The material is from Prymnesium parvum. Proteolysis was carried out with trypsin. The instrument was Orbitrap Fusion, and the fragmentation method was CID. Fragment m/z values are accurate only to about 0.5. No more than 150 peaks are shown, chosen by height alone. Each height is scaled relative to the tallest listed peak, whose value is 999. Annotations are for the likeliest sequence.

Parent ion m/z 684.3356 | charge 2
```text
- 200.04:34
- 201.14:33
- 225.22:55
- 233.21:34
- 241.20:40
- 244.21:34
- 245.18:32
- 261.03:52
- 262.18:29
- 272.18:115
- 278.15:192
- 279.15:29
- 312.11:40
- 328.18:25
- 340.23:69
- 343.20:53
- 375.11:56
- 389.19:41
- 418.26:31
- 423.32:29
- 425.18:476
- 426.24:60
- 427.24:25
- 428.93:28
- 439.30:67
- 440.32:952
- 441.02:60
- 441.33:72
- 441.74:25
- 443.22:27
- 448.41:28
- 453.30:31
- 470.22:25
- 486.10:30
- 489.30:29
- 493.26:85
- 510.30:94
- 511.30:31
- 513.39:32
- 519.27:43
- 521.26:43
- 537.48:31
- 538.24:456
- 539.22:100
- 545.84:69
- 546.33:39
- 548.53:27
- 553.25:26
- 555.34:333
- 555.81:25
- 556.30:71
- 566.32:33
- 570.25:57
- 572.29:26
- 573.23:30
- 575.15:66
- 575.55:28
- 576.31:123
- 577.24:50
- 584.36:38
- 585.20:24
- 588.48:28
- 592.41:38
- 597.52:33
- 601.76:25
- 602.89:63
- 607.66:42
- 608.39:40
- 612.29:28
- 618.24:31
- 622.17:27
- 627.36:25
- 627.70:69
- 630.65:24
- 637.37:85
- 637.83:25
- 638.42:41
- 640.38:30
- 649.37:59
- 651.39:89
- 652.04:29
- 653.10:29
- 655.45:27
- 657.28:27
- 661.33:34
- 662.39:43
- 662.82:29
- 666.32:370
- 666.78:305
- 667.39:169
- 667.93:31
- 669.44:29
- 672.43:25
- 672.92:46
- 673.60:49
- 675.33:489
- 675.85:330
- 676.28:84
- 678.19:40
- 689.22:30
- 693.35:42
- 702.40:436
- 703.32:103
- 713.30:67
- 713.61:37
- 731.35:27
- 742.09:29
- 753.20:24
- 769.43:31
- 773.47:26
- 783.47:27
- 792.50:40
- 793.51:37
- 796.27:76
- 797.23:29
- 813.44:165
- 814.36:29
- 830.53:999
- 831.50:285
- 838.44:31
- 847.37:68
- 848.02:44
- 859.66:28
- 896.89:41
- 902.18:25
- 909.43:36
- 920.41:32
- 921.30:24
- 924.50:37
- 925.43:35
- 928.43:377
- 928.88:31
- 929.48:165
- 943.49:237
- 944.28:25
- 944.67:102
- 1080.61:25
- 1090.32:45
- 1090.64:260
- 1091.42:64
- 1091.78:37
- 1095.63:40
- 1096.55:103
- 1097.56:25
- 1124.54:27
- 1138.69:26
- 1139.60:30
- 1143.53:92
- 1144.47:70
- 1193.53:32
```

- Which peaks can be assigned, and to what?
  272.18 = y2, 278.15 = b2, 343.20 = y3, 423.32 = y4-NH3, 425.18 = b3, 426.24 = b3 iso1, 440.32 = y4, 510.30 = a4, 521.26 = b4-NH3, 538.24 = b4, 539.22 = b4 iso1, 555.34 = y5, 649.37 = b5-NH3, 666.32 = b5, 675.33 = precursor-H2O++, 702.40 = y6, 703.32 = y6 iso1, 813.44 = b6, 814.36 = b6 iso1, 830.53 = y7, 831.50 = y7 iso1, 928.43 = b7, 943.49 = y8, 1090.64 = y9, 1096.55 = b9, 1097.56 = b9 iso1, 1193.53 = b10

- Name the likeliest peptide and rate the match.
  YNFIQFDPAPR
Reliability: 0.99

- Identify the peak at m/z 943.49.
  m/z 943.49 corresponds to y8, i.e. the last 8 residues (IQFDPAPR), charge 1+.

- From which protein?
  Serine/threonine-protein phosphatase (AB1Y20_009238, A0AB34K3S0), residues 281 to 291.